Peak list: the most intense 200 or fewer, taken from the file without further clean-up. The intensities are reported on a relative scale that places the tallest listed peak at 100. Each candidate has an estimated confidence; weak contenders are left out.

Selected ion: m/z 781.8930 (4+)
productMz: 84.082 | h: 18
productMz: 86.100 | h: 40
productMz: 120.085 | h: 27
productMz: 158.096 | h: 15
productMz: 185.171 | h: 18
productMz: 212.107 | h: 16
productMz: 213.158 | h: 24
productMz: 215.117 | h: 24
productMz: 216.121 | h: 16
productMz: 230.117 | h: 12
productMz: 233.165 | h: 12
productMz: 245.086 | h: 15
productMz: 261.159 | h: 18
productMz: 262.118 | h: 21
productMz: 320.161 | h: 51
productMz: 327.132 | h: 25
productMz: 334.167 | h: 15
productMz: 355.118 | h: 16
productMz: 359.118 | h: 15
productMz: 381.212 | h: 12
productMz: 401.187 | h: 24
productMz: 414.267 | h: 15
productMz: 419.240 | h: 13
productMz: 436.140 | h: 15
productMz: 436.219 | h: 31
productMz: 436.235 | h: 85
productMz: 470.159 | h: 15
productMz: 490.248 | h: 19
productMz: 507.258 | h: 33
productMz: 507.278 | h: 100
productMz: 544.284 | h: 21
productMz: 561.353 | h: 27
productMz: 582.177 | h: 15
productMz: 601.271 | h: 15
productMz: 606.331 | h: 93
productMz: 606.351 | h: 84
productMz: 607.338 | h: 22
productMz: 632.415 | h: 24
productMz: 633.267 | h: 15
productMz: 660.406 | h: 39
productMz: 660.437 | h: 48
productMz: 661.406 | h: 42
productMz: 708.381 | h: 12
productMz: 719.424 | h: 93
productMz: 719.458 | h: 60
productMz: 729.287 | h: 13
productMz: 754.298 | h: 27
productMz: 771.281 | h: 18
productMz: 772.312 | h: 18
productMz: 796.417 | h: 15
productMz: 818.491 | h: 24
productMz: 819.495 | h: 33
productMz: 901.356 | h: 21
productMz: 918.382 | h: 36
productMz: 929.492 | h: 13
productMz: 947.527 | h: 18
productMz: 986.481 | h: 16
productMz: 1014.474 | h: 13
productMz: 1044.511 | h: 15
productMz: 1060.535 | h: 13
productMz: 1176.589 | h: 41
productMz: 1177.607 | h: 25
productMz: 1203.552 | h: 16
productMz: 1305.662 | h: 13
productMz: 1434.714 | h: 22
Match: KITAFVPNDGC(cam)LNFIEENDEVLVAGFGR
Confidence in the match: 90%
Close rivals: n/a
PTMs: carbamidomethylation on C11; Calculated monoisotopic mass: 3123.5335 Da; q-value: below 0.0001; Protein match: Small ribosomal subunit protein uS12 (RPS23, P62266); Residues: 80-107; Species: Homo sapiens; Order not fixed by the main ion series: K1-A4, F5-V6, P7-I15, N18-D19, G25-R28
Fragment annotation: 719.424 [y(7)], 606.331 [y(6)], 436.235 [y(4)], 320.161 [int(TAF)], 1176.589 [y(11)], 660.406 [b(6)], 507.258 [y(5)], 215.117 [y(2)-NH3], 818.491 [y(8)], 607.338 [y(6) isotope], 1434.714 [y(13)], 262.118 [int(GFG)], 490.248 [y(5)-NH3], 947.527 [y(9)], 1203.552 [b(21)^2+], 359.118 [int(END)], 414.267 [b(4)], 1305.662 [y(12)]

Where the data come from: Taxonomy: Homo sapiens. The sample: strain: 585A1 induced pluripotent stem cell line; material: cells. Digestion enzyme: trypsin. The instrument used was TripleTOF 5600.